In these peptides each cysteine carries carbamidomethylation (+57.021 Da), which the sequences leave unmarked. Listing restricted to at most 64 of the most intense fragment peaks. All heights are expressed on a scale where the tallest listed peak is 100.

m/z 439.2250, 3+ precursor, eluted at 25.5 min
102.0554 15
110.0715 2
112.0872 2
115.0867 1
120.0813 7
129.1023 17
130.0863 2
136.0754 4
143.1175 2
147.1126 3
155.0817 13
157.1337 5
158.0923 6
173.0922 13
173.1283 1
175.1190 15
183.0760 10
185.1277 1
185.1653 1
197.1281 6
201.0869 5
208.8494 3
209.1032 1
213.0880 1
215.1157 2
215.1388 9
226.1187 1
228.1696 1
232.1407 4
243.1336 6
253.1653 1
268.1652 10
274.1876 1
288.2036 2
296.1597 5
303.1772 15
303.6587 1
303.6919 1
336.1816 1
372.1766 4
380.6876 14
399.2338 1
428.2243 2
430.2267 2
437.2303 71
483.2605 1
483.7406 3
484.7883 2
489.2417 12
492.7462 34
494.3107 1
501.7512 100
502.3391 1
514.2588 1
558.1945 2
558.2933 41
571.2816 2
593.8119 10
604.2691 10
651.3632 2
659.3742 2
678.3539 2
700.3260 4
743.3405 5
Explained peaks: 501.7512 = y9++ | 437.2303 = y8++ | 558.2933 = y10++ | 492.7462 = y9-H2O++ | 102.0554 = a1 | 303.1772 = y3 | 175.1190 = y1 | 380.6876 = y7++ | 173.0922 = a2 | 489.2417 = y5 | 183.0760 = b2-H2O | 604.2691 = y6 | 593.8119 = y11++ | 215.1388 = int IE-CO | 243.1336 = int IE | 158.0923 = y1-NH3 | 296.1597 = b3-H2O | 743.3405 = y7-NH3 | 201.0869 = b2 | 157.1337 = int AI-CO | 232.1407 = y2 | 372.1766 = y7-NH3++ | 428.2243 = y8-H2O++ | 215.1157 = y2-NH3 | 112.0872 = R-NH3 immonium | 571.2816 = b11++ | 399.2338 = int ELR | 185.1277 = int AI | 514.2588 = int ELRD
Call: EAIELRDGEAGR
Confidence: 0.99
Modified residues: none
Formula: C53H90N18O21
Calculated monoisotopic mass: 1314.6528 Da
Precursor mass error: +0.3 ppm
Neutral mass: 1314.653 Da
Residues whose order the peaks leave open: G8-E9

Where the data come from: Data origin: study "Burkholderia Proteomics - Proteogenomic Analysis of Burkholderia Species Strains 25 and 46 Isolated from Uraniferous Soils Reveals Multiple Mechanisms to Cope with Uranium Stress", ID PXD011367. The analysed material came from Burkholderia sp. H5.7(2011). Sample conditions: strain: SRS-46; genome: SAMN08567954; material: cells; treatment: uranyl nitrate; dose: 1000 µM uranium; time: 1 day; medium: 4 M medium with 0.04% yeast extract. Cleavage enzyme: trypsin. Tandem mass spectra were obtained on Q Exactive.